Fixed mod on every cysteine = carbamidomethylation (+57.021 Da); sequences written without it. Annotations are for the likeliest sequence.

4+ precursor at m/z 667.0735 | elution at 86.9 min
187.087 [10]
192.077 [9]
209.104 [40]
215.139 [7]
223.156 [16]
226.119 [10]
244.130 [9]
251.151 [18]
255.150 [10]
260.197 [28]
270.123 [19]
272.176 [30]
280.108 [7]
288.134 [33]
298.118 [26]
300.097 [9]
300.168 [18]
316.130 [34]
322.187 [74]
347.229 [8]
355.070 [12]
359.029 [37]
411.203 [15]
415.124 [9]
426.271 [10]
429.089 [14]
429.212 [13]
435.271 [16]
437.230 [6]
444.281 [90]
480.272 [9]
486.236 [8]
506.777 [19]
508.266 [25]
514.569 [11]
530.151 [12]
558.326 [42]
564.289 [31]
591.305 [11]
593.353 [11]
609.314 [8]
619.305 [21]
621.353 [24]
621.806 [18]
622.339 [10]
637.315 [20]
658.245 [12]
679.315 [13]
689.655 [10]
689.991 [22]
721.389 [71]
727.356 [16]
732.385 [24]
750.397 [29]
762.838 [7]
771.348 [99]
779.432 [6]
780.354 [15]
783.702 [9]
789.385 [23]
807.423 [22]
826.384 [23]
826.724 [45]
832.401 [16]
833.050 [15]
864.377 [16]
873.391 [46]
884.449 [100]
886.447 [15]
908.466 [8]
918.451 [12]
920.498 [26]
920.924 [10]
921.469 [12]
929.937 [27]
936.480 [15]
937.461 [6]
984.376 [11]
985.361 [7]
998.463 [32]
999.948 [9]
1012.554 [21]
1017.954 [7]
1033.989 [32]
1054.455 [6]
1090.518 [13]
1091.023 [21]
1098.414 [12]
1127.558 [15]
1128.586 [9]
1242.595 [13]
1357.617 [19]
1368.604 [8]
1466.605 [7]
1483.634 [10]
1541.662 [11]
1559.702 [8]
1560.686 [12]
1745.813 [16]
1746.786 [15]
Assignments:
| m/z | ion |
|---|---|
| 260.20 | y(2) +LK |
| 1559.70 | y(12) |
| 780.35 | y(12)(2+) |
| 1745.81 | y(13) +W |
| 873.39 | y(13)(2+) |
| 929.94 | y(14)(2+) +I |
| 998.46 | y(15)(2+) +H |
| 1033.99 | y(16)(2+) +A |
| 689.66 | y(16)(3+) |
| 1090.52 | y(17)(2+) +L |
| 727.36 | y(17)(3+) |
| 789.39 | y(18)(3+) +W |
| 832.40 | y(19)(3+) +E |
| 486.24 | b(4) |
| 807.42 | b(7) +LAH |
| 920.50 | b(8) +I |
| 1541.66 | y(12)-18 |
| 771.35 | y(12)-18(2+) |
| 864.38 | y(13)-18(2+) |
| 920.92 | y(14)-18(2+) |
| 322.19 | int. LAH |
| 411.20 | int. LEW-18 |
| 429.21 | int. LEW |
| 435.27 | int. LAHI |
| 437.23 | int. HIW |
| 508.27 | int. WLAH |
| 689.99 | y(16)(3+)+i |
| 1091.02 | y(17)(2+)+i |
Suggested sequence: GLEWLAHIWW[+31.9898]DDDKYYNPALK (confidence 30%)
Observed mass: 2664.265 Da

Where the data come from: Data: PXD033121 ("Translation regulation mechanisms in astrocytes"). Taxon: Mus musculus. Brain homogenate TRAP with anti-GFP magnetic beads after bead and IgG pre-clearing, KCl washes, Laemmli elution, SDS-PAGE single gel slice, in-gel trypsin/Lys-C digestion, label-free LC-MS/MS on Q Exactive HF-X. Digestion: trypsin. Precursor fragmentation: HCD.